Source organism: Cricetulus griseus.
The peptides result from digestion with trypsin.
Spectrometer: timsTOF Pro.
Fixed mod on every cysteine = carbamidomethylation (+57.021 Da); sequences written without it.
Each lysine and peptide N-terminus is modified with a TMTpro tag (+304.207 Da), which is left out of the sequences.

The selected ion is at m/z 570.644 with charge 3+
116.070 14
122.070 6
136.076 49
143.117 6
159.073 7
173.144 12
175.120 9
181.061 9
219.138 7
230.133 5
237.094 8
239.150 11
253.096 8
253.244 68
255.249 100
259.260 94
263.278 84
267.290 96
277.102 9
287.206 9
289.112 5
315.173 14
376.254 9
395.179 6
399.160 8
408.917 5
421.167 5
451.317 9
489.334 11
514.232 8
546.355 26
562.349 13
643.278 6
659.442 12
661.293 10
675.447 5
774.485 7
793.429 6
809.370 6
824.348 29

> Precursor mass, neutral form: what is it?
1708.910 Da, where the mass equals 3 times (m/z − 1.00728).

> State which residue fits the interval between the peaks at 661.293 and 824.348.
The gap equals 163.055 and corresponds to tyrosine (Y), which has a residue mass of 163.063.

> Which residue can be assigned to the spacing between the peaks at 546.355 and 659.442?
The separation is 113.087, consistent with leucine or isoleucine (L/I) at residue mass 113.084.

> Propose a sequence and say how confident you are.
1. ALGLNIYEQNDR | 99%

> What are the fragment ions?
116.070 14 none
122.070 6 none
136.076 49 Y immonium
143.117 6 none
159.073 7 none
173.144 12 none
175.120 9 y1
181.061 9 none
219.138 7 none
230.133 5 none
237.094 8 none
239.150 11 none
253.096 8 none
253.244 68 none
255.249 100 none
259.260 94 none
263.278 84 none
267.290 96 none
277.102 9 none
287.206 9 none
289.112 5 none
315.173 14 none
376.254 9 b1
395.179 6 none
399.160 8 none
408.917 5 none
421.167 5 none
451.317 9 none
489.334 11 b2
514.232 8 y4-H2O
546.355 26 b3
562.349 13 none
643.278 6 y5-H2O
659.442 12 b4
661.293 10 y5
675.447 5 none
774.485 7 none
793.429 6 none
809.370 6 none
824.348 29 y6

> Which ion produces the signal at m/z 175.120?
The peak at m/z 175.120 is the ion y1, which here means the last residue (R), charge 1+.

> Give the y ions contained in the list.
y1, y5 and y6.

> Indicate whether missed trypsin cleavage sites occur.
No site was missed.